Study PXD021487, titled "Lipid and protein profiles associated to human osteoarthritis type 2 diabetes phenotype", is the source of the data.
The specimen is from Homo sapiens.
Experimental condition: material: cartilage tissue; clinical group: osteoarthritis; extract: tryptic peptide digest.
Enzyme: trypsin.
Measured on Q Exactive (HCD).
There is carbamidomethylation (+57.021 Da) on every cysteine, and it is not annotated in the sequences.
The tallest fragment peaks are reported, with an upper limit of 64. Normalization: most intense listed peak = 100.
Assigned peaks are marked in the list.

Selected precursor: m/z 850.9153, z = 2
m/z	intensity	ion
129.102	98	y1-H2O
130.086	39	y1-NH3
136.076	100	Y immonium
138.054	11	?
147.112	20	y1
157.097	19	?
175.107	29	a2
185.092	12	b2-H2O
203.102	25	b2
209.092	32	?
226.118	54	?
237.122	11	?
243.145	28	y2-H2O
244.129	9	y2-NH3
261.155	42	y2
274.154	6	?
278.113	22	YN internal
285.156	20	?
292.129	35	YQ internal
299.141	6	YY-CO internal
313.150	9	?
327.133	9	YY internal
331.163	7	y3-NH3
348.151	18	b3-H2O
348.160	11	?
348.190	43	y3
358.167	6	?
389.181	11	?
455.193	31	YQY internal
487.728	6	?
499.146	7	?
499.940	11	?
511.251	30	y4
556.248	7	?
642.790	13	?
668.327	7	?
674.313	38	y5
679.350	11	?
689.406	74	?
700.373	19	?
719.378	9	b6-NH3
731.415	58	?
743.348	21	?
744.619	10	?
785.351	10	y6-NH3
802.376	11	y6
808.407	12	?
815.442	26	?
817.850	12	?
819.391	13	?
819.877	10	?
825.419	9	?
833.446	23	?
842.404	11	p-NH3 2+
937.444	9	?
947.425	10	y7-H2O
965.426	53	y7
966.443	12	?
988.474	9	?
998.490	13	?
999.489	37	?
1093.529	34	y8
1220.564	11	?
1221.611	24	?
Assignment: TTYNKKYQYYSNK
Conf.: almost certain
Competing matches: none in contention
PTMs: none | Molecular formula: C78H113N19O24 | Theoretical neutral mass: 1699.8206 Da | Bonds covered: 9 of 12 | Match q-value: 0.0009 | Source protein: Phospholipase A2, membrane associated (PLA2G2A, P14555) | Position in protein: 123-135 | Taxon: Homo sapiens | Order taken from the database: Y3-K5